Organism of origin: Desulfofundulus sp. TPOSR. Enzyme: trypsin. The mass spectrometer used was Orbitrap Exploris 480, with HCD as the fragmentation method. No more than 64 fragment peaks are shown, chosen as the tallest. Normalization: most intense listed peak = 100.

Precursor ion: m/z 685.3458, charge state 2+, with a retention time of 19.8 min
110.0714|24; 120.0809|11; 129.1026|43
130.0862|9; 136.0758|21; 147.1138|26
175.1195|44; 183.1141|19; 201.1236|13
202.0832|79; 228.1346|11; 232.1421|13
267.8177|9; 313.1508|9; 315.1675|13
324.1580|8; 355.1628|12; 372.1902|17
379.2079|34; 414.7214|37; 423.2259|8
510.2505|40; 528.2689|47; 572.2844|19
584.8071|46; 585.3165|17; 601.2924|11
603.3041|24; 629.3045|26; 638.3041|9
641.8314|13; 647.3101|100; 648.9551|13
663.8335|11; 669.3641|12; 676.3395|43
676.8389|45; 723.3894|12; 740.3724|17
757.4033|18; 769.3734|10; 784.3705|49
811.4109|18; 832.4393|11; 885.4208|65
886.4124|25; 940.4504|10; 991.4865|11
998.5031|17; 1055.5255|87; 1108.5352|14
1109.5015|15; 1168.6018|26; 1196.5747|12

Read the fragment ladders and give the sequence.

The neutral mass of the precursor (m/z 685.3458, 2+) is 1368.677 Da.

y-ion ladder, read starting at the C-terminus, from H2O plus a proton (19.018):
y1 175.1195: +156.1017 = R
y2 232.1421: +57.0226 = G
y3 379.2079: +147.0658 = F
y4 510.2505: +131.0426 = M
y5 647.3101: +137.0596 = H
y6 784.3705: +137.0604 = H
y7 885.4208: +101.0503 = T
y8 998.5031: +113.0823 = L/I
y9 1055.5255: +57.0224 = G
y10 1168.6018: +113.0763 = L/I
Spacing between the final y ion and MH+: 201.08 = possibly N + S (order not shown)

b ladder, read from the N-terminal end, beginning with a proton (1.007):
b2 202.0832: +201.0759 = possibly N + S (order not shown)
b3 315.1675: +113.0843 = L/I
b4 372.1902: +57.0227 = G
b ion 723.3894: +351.1992 = a gap, left open
b ion 991.4865: +268.0971 = possibly H + M (order not shown)
MH+ minus water minus the last b ion: 360.19 = a gap, left open

Combined: (201.0759 Da)LGLTHHMFGR. These steps give only the mass of each gap. Any L could be I.

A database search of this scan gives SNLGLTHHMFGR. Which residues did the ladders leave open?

201.0759 = SN (calculated 201.075)
Whole peptide: calculated 1368.672 Da, measured 1368.677.

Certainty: 0.99
Fragment annotation:
| m/z | ion |
|---|---|
| 110.0714 | Imm-H |
| 120.0809 | Imm-F |
| 175.1195 | y1 |
| 202.0832 | b2 |
| 228.1346 | int(NL) |
| 232.1421 | y2 |
| 315.1675 | b3 |
| 355.1628 | b4-NH3 |
| 372.1902 | b4 |
| 379.2079 | y3 |
| 510.2505 | y4 |
| 528.2689 | y9^2 |
| 584.8071 | y10^2 |
| 641.8314 | y11^2 |
| 647.3101 | y5 |
| 676.3395 | prec-H2O^2 |
| 676.8389 | prec-NH3^2 |
| 723.3894 | b7 |
| 784.3705 | y6 |
| 885.4208 | y7 |
| 991.4865 | b9 |
| 998.5031 | y8 |
| 1055.5255 | y9 |
| 1168.6018 | y10 |